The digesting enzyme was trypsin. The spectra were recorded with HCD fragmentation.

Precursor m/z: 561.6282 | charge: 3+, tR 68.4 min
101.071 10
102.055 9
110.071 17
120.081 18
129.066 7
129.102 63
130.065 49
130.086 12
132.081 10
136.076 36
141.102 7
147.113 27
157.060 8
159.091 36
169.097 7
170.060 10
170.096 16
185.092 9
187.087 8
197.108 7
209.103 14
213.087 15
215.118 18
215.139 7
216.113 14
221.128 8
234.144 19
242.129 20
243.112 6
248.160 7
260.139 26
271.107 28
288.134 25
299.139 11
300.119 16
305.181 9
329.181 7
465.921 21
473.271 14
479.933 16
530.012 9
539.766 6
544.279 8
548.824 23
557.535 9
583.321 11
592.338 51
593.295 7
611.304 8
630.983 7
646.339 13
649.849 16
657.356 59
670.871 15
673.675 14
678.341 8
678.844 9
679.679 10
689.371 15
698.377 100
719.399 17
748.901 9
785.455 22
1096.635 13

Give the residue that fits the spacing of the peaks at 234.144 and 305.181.
gap=71.037; residue=alanine (A); residue mass=71.037

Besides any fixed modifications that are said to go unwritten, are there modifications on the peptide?
No, none to report.

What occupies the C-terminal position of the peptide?
Lysine, symbol K.

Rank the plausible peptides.
WTPDSPTIKPSPAASK (99%)

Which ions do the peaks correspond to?
129.10 = y1-H2O, 130.09 = y1-NH3, 141.10 = internal PA-CO, 147.11 = y1, 159.09 = immonium W, 169.10 = internal PA, 185.09 = internal SP, 213.09 = internal PD, 215.14 = internal TI, 234.14 = y2, 260.14 = a2, 288.13 = b2, 300.12 = internal PDS, 305.18 = y3, 329.18 = y7^2, 465.92 = y14^3, 473.27 = y5, 548.82 = y11^2, 592.34 = y12^2, 611.30 = internal PDSPTI, 649.85 = y13^2, 657.36 = y7, 689.37 = y14-H2O^2, 698.38 = y14^2, 748.90 = y15^2, 785.46 = y8, 1096.64 = y11